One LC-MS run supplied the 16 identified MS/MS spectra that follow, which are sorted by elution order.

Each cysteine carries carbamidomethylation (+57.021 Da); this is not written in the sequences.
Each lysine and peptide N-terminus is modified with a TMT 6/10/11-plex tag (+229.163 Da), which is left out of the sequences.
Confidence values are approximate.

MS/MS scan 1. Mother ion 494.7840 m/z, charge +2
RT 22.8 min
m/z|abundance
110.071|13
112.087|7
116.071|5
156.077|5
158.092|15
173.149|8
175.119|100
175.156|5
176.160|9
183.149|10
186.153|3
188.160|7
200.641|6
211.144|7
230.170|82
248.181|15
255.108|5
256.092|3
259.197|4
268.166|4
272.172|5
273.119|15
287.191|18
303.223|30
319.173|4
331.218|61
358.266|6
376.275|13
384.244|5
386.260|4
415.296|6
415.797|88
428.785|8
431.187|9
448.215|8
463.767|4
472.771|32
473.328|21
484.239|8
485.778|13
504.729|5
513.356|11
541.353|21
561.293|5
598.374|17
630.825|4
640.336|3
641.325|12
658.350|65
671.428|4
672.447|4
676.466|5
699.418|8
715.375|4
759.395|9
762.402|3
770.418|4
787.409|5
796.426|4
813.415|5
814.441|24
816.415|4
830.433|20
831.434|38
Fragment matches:
* 175.119 = y1 +R
* 448.215 = y4 +GTD
* 561.293 = y5 +I
* 658.350 = y6 +P
* 331.218 = b1 +T
* 541.353 = b3 +PI
* 598.374 = b4 +G
* 699.418 = b5 +T
* 814.441 = b6 +D
* 158.092 = y1-NH3
* 273.119 = y2-NH3
* 431.187 = y4-NH3
* 640.336 = y6-H2O
* 641.325 = y6-NH3
* 796.426 = b6-H2O
* 303.223 = a1
* 513.356 = a3
* 671.428 = a5
* 485.778 = p-H2O++
* 183.149 = int. PI-CO
* 211.144 = int. PI
* 268.166 = int. PIG
* 484.239 = int. PIGTD
* 112.087 = immonium R-NH3
* 230.170 = whole tag
Candidates: {"TPIGTDR": "98%"}
Theoretical neutral mass: 987.5552 Da
Error: -1.8 ppm

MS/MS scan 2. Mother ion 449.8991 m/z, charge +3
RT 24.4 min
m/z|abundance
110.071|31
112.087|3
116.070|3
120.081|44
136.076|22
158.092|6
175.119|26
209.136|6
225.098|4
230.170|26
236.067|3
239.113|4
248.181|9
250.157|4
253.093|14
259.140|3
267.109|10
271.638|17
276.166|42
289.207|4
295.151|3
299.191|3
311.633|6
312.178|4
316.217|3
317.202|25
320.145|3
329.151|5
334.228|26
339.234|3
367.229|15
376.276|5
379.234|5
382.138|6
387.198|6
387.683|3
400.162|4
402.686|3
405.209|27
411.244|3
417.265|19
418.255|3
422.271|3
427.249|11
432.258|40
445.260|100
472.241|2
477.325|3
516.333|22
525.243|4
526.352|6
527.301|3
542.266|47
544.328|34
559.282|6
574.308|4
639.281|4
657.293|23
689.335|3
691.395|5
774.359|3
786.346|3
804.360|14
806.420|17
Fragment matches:
* 175.119 = y1 +R
* 276.166 = y2 +T
* 405.209 = y3 +E
* 542.266 = y4 +H
* 271.638 = y4++
* 657.293 = y5 +D
* 329.151 = y5++
* 804.360 = y6 +F
* 402.686 = y6++
* 317.202 = b1 +S
* 445.260 = b2 +Q
* 544.328 = b3 +V
* 691.395 = b4 +F
* 806.420 = b5 +D
* 472.241 = b6++ +H
* 158.092 = y1-NH3
* 259.140 = y2-NH3
* 387.198 = y3-H2O
* 525.243 = y4-NH3
* 639.281 = y5-H2O
* 320.145 = y5-H2O++
* 786.346 = y6-H2O
* 427.249 = b2-H2O
* 527.301 = b3-NH3
* 289.207 = a1
* 417.265 = a2
* 516.333 = a3
* 225.098 = int. DH-CO
* 239.113 = int. HE-CO
* 253.093 = int. DH
* 267.109 = int. HE
* 382.138 = int. DHE
* 400.162 = int. FDH
* 110.071 = immonium H
* 112.087 = immonium R-NH3
* 120.081 = immonium F
* 230.170 = whole tag
Candidates: {"SQVFDHETR": "99%"}
Theoretical neutral mass: 1346.6782 Da
Error: -2.0 ppm

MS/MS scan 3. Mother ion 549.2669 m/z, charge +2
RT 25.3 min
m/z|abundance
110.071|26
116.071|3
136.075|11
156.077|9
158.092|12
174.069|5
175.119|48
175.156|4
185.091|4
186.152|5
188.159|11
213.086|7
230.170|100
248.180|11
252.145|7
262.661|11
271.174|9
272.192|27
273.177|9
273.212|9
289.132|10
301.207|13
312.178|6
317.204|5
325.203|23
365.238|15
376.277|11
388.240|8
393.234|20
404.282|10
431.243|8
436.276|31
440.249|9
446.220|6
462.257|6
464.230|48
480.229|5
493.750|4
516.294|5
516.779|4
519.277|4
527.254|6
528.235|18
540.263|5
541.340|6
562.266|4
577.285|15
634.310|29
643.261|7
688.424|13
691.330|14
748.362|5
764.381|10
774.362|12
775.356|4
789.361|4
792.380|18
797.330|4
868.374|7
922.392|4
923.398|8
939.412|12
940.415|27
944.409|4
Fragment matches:
* 175.119 = y1 +R
* 464.230 = y4 +GTM
* 797.330 = y7 +SMD
* 301.207 = b1 +A
* 388.240 = b2 +S
* 519.277 = b3 +M
* 634.310 = b4 +D
* 691.330 = b5 +G
* 792.380 = b6 +T
* 158.092 = y1-NH3
* 289.132 = y2-NH3
* 446.220 = y4-H2O
* 774.362 = b6-H2O
* 273.212 = a1
* 764.381 = a6
* 540.263 = p-H2O++
* 230.170 = whole tag
Candidates: {"ASMDGTMR": "99%"}
Theoretical neutral mass: 1096.5208 Da
Error: -1.4 ppm

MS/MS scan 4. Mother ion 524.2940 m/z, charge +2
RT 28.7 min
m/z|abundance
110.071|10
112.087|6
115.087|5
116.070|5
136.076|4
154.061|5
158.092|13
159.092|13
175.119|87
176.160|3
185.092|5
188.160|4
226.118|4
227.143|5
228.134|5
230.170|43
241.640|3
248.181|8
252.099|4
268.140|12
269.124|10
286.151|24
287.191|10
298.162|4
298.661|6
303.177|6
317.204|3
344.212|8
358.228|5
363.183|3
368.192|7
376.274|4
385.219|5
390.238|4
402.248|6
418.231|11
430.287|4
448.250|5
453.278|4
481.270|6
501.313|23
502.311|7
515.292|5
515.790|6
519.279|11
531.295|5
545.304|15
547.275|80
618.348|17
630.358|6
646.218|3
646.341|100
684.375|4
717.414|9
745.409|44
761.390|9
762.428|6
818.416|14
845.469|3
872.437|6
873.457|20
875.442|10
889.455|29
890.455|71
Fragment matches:
* 175.119 = y1 +R
* 303.177 = y2 +Q
* 402.248 = y3 +V
* 501.313 = y4 +V
* 630.358 = y5 +E
* 761.390 = y6 +M
* 287.191 = b1 +G
* 418.231 = b2 +M
* 547.275 = b3 +E
* 646.341 = b4 +V
* 745.409 = b5 +V
* 158.092 = y1-NH3
* 286.151 = y2-NH3
* 385.219 = y3-NH3
* 390.238 = a2
* 519.279 = a3
* 618.348 = a4
* 717.414 = a5
* 515.292 = p-H2O++
* 228.134 = int. VQ
* 112.087 = immonium R-NH3
* 230.170 = whole tag
* 515.790 = p-H2O++ 13C
Candidates: {"GMEVVQR": "99%"}
Theoretical neutral mass: 1046.5746 Da
Error: -1.1 ppm

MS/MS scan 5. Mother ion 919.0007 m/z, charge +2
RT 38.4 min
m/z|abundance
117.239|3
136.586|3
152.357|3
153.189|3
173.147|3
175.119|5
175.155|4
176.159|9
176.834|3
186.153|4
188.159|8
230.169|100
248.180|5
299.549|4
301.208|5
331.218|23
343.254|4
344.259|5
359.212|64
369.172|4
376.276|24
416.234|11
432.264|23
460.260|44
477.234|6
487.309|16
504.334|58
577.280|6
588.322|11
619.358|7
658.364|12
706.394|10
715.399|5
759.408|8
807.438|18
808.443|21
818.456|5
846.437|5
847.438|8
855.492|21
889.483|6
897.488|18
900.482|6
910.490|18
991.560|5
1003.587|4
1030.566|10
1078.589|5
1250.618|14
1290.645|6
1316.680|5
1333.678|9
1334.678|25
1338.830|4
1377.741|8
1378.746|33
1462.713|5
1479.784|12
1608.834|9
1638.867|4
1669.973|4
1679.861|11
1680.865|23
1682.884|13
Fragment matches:
* 376.276 = y1 +K
* 504.334 = y2 +Q
* 619.358 = y3 +D
* 706.394 = y4 +S
* 807.438 = y5 +T
* 991.560 = y7 +AI
* 1078.589 = y8 +S
* 1377.741 = y11 +PTT
* 359.212 = b1 +E
* 460.260 = b2 +T
* 658.364 = b4 +PT
* 759.408 = b5 +T
* 846.437 = b6 +S
* 1030.566 = b8 +AI
* 1333.678 = b11 +TSD
* 487.309 = y2-NH3
* 331.218 = a1
* 432.264 = a2
* 910.490 = p-NH3++
* 230.169 = whole tag
Candidates: {"ETPTTSAITSDQK": "99%"}
Theoretical neutral mass: 1835.9882 Da
Error: -0.7 ppm

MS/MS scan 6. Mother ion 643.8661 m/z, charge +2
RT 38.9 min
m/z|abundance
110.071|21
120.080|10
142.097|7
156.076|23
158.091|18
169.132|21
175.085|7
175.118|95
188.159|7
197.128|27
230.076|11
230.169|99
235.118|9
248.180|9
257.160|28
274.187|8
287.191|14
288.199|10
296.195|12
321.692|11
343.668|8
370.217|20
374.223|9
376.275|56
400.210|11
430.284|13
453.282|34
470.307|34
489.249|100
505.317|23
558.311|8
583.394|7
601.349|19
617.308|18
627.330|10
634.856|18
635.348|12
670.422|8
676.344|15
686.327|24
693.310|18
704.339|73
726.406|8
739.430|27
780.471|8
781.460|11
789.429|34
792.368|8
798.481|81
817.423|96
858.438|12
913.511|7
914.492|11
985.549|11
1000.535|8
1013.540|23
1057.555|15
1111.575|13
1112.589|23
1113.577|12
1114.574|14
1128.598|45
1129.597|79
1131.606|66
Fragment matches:
* 175.118 = y1 +R
* 274.187 = y2 +V
* 470.307 = y4 +PV
* 583.394 = y5 +L
* 670.422 = y6 +S
* 798.481 = y7 +Q
* 913.511 = y8 +D
* 1000.535 = y9 +S
* 287.191 = b1 +G
* 374.223 = b2 +S
* 489.249 = b3 +D
* 617.308 = b4 +Q
* 704.339 = b5 +S
* 817.423 = b6 +L
* 1013.540 = b8 +PV
* 158.091 = y1-NH3
* 257.160 = y2-NH3
* 453.282 = y4-NH3
* 780.471 = y7-H2O
* 781.460 = y7-NH3
* 686.327 = b5-H2O
* 676.344 = a5
* 789.429 = a6
* 985.549 = a8
* 634.856 = p-H2O++
* 635.348 = p-NH3++
* 169.132 = int. PV-CO
* 197.128 = int. PV
* 296.195 = int. PVV
* 230.169 = whole tag
Candidates: {"GSDQSLPVVR": "99%"}
Theoretical neutral mass: 1285.7193 Da
Error: -1.3 ppm

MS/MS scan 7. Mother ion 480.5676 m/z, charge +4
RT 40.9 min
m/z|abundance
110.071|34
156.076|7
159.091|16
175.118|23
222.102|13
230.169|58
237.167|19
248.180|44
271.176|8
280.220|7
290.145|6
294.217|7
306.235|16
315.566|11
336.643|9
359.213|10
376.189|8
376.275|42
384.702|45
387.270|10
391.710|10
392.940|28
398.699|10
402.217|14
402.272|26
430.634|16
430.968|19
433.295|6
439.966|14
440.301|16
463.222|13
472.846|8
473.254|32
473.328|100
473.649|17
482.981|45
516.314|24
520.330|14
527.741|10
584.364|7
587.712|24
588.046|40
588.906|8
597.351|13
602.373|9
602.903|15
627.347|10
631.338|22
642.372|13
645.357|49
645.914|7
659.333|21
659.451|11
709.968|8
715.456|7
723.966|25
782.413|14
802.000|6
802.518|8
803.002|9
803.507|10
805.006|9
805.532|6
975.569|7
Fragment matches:
* 376.275 = y1 +K
* 473.328 = y2 +P
* 237.167 = y2++
* 602.373 = y3 +E
* 715.456 = y4 +L
* 975.569 = y6 +PY
* 294.217 = b1++ +K
* 472.846 = b2++ +K
* 315.566 = b2+++
* 602.903 = b4++ +PY
* 402.272 = b4+++
* 659.451 = b5++ +L
* 439.966 = b5+++
* 723.966 = b6++ +E
* 482.981 = b6+++
* 584.364 = y3-H2O
* 230.169 = whole tag
* 440.301 = b5+++ 13C
Candidates: {"KKPYLEPK": "99%"}
Theoretical neutral mass: 1918.2427 Da
Error: -0.7 ppm
Probable co-eluting peptide: ENWHEEVLR, charge 3, m/z 480.92; its peaks: y1 175.118, y3 387.270, b2 473.254, y4 516.314, y5 645.357, b3 659.333, y6 782.413

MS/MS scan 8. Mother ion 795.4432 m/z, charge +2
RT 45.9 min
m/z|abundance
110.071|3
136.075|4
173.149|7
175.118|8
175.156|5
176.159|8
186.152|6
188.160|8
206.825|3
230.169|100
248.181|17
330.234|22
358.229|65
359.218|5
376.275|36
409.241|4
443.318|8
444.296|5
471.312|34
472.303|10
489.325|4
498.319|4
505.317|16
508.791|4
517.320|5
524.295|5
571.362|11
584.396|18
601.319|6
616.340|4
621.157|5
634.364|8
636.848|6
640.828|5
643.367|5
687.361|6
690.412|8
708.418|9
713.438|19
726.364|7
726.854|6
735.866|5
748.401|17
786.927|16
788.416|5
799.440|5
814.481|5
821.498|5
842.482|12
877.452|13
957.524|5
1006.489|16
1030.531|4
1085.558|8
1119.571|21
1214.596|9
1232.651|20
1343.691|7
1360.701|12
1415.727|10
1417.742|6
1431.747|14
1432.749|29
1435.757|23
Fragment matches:
* 376.275 = y1 +K
* 505.317 = y2 +E
* 634.364 = y3 +E
* 748.401 = y4 +N
* 877.452 = y5 +E
* 1006.489 = y6 +E
* 1119.571 = y7 +L
* 1232.651 = y8 +L
* 358.229 = b1 +Q
* 471.312 = b2 +L
* 584.396 = b3 +L
* 713.438 = b4 +E
* 842.482 = b5 +E
* 1085.558 = b7 +NE
* 330.234 = a1
* 443.318 = a2
* 814.481 = a5
* 786.927 = p-NH3++
* 230.169 = whole tag
Candidates: {"QLLEENEEK": "99%"}
Theoretical neutral mass: 1588.8714 Da
Error: +0.3 ppm

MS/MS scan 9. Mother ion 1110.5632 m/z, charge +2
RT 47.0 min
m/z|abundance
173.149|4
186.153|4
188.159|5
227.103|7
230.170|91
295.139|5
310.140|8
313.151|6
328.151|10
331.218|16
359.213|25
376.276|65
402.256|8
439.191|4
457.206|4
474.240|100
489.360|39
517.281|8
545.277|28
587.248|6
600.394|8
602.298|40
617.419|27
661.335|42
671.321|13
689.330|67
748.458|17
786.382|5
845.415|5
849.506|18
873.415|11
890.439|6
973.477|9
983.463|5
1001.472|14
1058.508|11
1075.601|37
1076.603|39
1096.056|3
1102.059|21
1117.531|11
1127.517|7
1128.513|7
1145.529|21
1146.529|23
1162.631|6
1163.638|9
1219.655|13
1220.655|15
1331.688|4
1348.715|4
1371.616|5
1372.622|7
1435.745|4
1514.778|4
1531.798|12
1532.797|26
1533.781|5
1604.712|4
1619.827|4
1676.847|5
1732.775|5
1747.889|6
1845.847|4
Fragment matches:
* 376.276 = y1 +K
* 489.360 = y2 +L
* 617.419 = y3 +Q
* 748.458 = y4 +M
* 849.506 = y5 +T
* 1075.601 = y7 +PE
* 1162.631 = y8 +S
* 1219.655 = y9 +G
* 1531.798 = y12 +PSQ
* 359.213 = b1 +E
* 474.240 = b2 +D
* 545.277 = b3 +A
* 602.298 = b4 +G
* 689.330 = b5 +S
* 786.382 = b6 +P
* 873.415 = b7 +S
* 1001.472 = b8 +Q
* 1145.529 = b10 +GS
* 1371.616 = b12 +PE
* 600.394 = y3-NH3
* 1514.778 = y12-NH3
* 671.321 = b5-H2O
* 983.463 = b8-H2O
* 1127.517 = b10-H2O
* 331.218 = a1
* 517.281 = a3
* 661.335 = a5
* 845.415 = a7
* 973.477 = a8
* 1117.531 = a10
* 1102.059 = p-NH3++
* 227.103 = int. PE
* 295.139 = int. PSQ-H2O
* 310.140 = int. PET-H2O
* 313.151 = int. PSQ
* 328.151 = int. PET
* 457.206 = int. PSQGS
* 587.248 = int. PETMQ
* 230.170 = whole tag
* 1076.603 = y7 13C
* 1128.513 = b10-H2O 13C
* 1146.529 = b10 13C
* 1163.638 = y8 13C
* 1220.655 = y9 13C
* 1372.622 = b12 13C
Candidates: {"EDAGSPSQGSPETMQLK": "99%"}
Theoretical neutral mass: 2219.1146 Da
Error: -1.2 ppm

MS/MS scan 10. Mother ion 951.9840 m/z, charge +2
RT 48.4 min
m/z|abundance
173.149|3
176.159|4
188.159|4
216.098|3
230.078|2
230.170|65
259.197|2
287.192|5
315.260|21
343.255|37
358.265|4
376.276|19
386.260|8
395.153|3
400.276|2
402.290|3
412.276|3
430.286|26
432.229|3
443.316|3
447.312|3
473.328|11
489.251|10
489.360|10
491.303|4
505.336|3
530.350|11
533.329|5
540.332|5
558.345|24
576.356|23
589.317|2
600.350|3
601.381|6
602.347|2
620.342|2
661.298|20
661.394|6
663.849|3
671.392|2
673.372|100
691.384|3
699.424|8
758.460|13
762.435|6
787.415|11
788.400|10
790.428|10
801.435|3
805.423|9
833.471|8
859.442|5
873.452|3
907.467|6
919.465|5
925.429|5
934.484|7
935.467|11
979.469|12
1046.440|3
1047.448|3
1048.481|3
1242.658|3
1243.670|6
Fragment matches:
* 376.276 = y1 +K
* 489.360 = y2 +L
* 758.460 = y5 +PGD
* 287.192 = b1 +G
* 489.251 = b3 +SD
* 661.298 = b5 +GD
* 1046.440 = b9
* 358.265 = y1-H2O
* 259.197 = a1
* 230.170 = whole tag
* 1047.448 = b9 13C
Candidates: {"GSDGDPGACVPGDLK": "90%"}
Theoretical neutral mass: 1901.9559 Da
Error: -1.3 ppm

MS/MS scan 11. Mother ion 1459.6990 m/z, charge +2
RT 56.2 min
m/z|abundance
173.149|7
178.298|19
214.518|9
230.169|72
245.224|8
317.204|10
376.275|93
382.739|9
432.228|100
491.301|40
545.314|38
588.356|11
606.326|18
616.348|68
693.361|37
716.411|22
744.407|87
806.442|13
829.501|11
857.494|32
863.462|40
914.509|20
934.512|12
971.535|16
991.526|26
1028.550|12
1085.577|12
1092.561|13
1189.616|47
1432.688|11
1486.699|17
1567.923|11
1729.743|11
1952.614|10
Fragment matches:
* 376.275 = y1 +K
* 491.301 = y2 +D
* 606.326 = y3 +D
* 693.361 = y4 +S
* 806.442 = y5 +I
* 863.462 = y6 +G
* 934.512 = y7 +A
* 991.526 = y8 +G
* 1092.561 = y9 +T
* 1189.616 = y10 +P
* 1432.688 = y12 +NE
* 317.204 = b1 +S
* 432.228 = b2 +D
* 545.314 = b3 +L
* 616.348 = b4 +A
* 744.407 = b5 +Q
* 857.494 = b6 +L
* 914.509 = b7 +G
* 971.535 = b8 +G
* 1028.550 = b9 +G
* 1085.577 = b10 +G
* 1486.699 = b15
* 588.356 = a4
* 716.411 = a5
* 829.501 = a6
* 230.169 = whole tag
Candidates: {"SDLAQLGGGGGGGDDNEPTGAGISDDK": "99%"}
Theoretical neutral mass: 2917.3943 Da
Error: -3.7 ppm

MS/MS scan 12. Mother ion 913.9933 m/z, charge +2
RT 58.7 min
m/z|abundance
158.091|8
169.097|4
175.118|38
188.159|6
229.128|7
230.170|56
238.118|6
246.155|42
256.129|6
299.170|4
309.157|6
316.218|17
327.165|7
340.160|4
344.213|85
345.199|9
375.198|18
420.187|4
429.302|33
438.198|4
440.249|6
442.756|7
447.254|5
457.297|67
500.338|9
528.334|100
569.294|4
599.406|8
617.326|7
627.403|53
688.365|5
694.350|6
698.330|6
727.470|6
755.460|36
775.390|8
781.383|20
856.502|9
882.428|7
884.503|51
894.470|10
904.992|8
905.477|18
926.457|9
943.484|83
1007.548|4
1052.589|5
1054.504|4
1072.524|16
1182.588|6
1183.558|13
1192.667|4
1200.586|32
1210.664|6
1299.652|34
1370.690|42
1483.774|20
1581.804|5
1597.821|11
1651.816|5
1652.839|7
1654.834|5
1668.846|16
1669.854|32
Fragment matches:
* 175.118 = y1 +R
* 246.155 = y2 +A
* 375.198 = y3 +E
* 617.326 = y5 +LE
* 688.365 = y6 +A
* 775.390 = y7 +S
* 943.484 = y9 +PA
* 1072.524 = y10 +E
* 1200.586 = y11 +Q
* 1299.652 = y12 +V
* 1370.690 = y13 +A
* 1483.774 = y14 +L
* 344.213 = b1 +N
* 457.297 = b2 +L
* 528.334 = b3 +A
* 627.403 = b4 +V
* 755.460 = b5 +Q
* 884.503 = b6 +E
* 1052.589 = b8 +PA
* 1210.664 = b10 +SA
* 158.091 = y1-NH3
* 229.128 = y2-NH3
* 926.457 = y9-NH3
* 1183.558 = y11-NH3
* 316.218 = a1
* 429.302 = a2
* 500.338 = a3
* 599.406 = a4
* 727.470 = a5
* 904.992 = p-H2O++
* 905.477 = p-NH3++
* 169.097 = int. PA
* 238.118 = int. PAS-H2O
* 256.129 = int. PAS
* 299.170 = int. AVQ
* 327.165 = int. PASA
* 440.249 = int. PASAL
* 569.294 = int. PASALE
* 230.170 = whole tag
Candidates: {"NLAVQEPASALEEAR": "99%"}
Theoretical neutral mass: 1825.9737 Da
Error: -0.9 ppm

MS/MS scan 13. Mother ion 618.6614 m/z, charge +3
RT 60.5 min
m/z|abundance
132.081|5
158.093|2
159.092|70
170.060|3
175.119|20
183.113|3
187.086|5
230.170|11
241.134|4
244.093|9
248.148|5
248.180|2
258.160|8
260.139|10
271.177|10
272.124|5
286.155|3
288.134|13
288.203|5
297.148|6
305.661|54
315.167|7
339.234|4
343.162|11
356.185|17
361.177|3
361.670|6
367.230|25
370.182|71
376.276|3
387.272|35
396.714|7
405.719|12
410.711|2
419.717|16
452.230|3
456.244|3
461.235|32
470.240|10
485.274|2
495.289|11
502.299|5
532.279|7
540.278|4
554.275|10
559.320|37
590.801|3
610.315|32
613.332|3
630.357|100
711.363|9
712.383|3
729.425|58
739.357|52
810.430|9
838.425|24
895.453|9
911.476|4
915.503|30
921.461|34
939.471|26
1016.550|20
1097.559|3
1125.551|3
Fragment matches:
* 175.119 = y1 +R
* 288.203 = y2 +I
* 387.272 = y3 +V
* 502.299 = y4 +D
* 559.320 = y5 +G
* 630.357 = y6 +A
* 729.425 = y7 +V
* 915.503 = y8 +W
* 1016.550 = y9 +T
* 367.230 = b1 +H
* 495.289 = b2 +Q
* 248.148 = b2++
* 610.315 = b3 +D
* 305.661 = b3++
* 739.357 = b4 +E
* 370.182 = b4++
* 838.425 = b5 +V
* 419.717 = b5++
* 939.471 = b6 +T
* 470.240 = b6++
* 1125.551 = b7 +W
* 158.093 = y1-NH3
* 271.177 = y2-NH3
* 485.274 = y4-NH3
* 613.332 = y6-NH3
* 297.148 = b3-NH3++
* 361.177 = b4-H2O++
* 361.670 = b4-NH3++
* 410.711 = b5-H2O++
* 921.461 = b6-H2O
* 461.235 = b6-H2O++
* 554.275 = b7-H2O++
* 339.234 = a1
* 711.363 = a4
* 810.430 = a5
* 911.476 = a6
* 1097.559 = a7
* 244.093 = int. QD
* 258.160 = int. WV-CO
* 260.139 = int. TW-CO
* 272.124 = int. GDV
* 286.155 = int. WV
* 288.134 = int. TW
* 343.162 = int. VAGD
* 159.092 = immonium W
* 230.170 = whole tag
Candidates: {"HQDEVTWVAGDVIR": "99%"}
Theoretical neutral mass: 1852.9635 Da
Error: -0.6 ppm

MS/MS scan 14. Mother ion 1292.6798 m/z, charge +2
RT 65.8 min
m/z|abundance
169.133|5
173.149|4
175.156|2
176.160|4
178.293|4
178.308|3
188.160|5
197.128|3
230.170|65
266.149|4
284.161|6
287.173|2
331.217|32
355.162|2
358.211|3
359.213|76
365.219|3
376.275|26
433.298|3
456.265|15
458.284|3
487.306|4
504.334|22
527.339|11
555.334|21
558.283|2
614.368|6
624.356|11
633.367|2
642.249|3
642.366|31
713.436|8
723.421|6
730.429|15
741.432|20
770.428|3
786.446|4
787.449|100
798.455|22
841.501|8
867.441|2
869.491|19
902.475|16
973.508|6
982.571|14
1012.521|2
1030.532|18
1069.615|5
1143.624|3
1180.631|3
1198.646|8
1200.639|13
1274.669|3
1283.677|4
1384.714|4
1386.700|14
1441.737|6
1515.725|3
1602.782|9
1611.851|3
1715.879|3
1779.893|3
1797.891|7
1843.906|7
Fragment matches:
* 376.275 = y1 +K
* 504.334 = y2 +Q
* 730.429 = y4 +PE
* 787.449 = y5 +G
* 902.475 = y6 +D
* 973.508 = y7 +A
* 1030.532 = y8 +G
* 1143.624 = y9 +L
* 1200.639 = y10 +G
* 1386.700 = y12 +GE
* 1602.782 = y14 +SE
* 1715.879 = y15 +L
* 1843.906 = y17 +GA
* 359.213 = b1 +E
* 456.265 = b2 +P
* 555.334 = b3 +V
* 642.366 = b4 +S
* 741.432 = b5 +V
* 798.455 = b6 +G
* 869.491 = b7 +A
* 982.571 = b8 +L
* 1069.615 = b9 +S
* 1198.646 = b10 +E
* 1384.714 = b12 +GE
* 1441.737 = b13 +G
* 1611.851 = b15 +LG
* 1797.891 = b17 +AD
* 487.306 = y2-NH3
* 770.428 = y5-NH3
* 1012.521 = y8-H2O
* 624.356 = b4-H2O
* 723.421 = b5-H2O
* 1180.631 = b10-H2O
* 1779.893 = b17-H2O
* 331.217 = a1
* 527.339 = a3
* 614.368 = a4
* 713.436 = a5
* 841.501 = a7
* 1283.677 = p-H2O++
* 169.133 = int. PV-CO
* 197.128 = int. PV
* 266.149 = int. PVS-H2O
* 284.161 = int. PVS
* 355.162 = int. PEQ
* 230.170 = whole tag
Candidates: {"EPVSVGALSEGEGLGADGPEQK": "99%"}
Theoretical neutral mass: 2583.3434 Da
Error: +0.6 ppm

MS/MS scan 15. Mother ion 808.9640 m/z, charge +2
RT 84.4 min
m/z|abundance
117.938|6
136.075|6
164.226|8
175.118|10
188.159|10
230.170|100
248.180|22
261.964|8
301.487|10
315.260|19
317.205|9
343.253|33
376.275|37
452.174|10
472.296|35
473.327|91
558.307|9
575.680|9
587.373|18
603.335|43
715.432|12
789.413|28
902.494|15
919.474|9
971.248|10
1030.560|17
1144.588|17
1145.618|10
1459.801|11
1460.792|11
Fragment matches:
* 376.275 = y1 +K
* 473.327 = y2 +P
* 587.373 = y3 +N
* 715.432 = y4 +Q
* 1145.618 = y7 +MWL
* 343.253 = b1 +L
* 472.296 = b2 +E
* 603.335 = b3 +M
* 789.413 = b4 +W
* 902.494 = b5 +L
* 1030.560 = b6 +Q
* 1144.588 = b7 +N
* 315.260 = a1
* 230.170 = whole tag
Candidates: {"LEMWLQNPK": "99%"}
Theoretical neutral mass: 1615.9162 Da
Error: -1.7 ppm

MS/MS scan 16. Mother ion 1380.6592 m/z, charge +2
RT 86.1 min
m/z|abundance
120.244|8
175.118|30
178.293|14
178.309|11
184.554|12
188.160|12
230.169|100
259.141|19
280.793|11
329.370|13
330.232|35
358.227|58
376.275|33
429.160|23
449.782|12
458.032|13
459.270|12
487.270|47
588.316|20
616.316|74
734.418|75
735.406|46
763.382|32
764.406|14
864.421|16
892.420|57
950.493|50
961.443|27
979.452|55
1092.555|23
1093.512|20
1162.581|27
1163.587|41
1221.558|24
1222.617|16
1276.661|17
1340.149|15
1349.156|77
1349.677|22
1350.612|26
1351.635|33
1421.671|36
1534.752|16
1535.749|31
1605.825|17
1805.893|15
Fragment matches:
* 175.118 = y1 +R
* 358.227 = b1 +Q
* 487.270 = b2 +E
* 616.316 = b3 +E
* 763.382 = b4 +F
* 892.420 = b5 +E
* 979.452 = b6 +S
* 1092.555 = b7 +I
* 1350.612 = b9 +EE
* 1421.671 = b10 +A
* 1534.752 = b11 +L
* 259.141 = y2-NH3
* 734.418 = y6-CH4SO
* 950.493 = y8-CH4SO
* 961.443 = b6-H2O
* 330.232 = a1
* 459.270 = a2
* 588.316 = a3
* 429.160 = int. PDTD
* 230.169 = whole tag
Candidates: {"QEEFESIEEALPDTDVLYM[+15.9949]TR": "99%"}
Theoretical neutral mass: 2759.3050 Da
Error: -0.4 ppm

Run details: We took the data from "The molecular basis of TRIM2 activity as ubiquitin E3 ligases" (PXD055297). Organisms in this study: Homo sapiens and Mus musculus. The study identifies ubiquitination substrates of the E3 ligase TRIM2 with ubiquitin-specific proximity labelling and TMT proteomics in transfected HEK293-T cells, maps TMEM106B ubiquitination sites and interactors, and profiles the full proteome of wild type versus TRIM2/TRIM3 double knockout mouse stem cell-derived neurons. Experimental condition: method: TMT isobaric labelling, high pH reversed-phase fractionation, nanoLC-MS/MS DDA; fraction: fraction 7. The peptides result from digestion with trypsin. Fragmentation | HCD.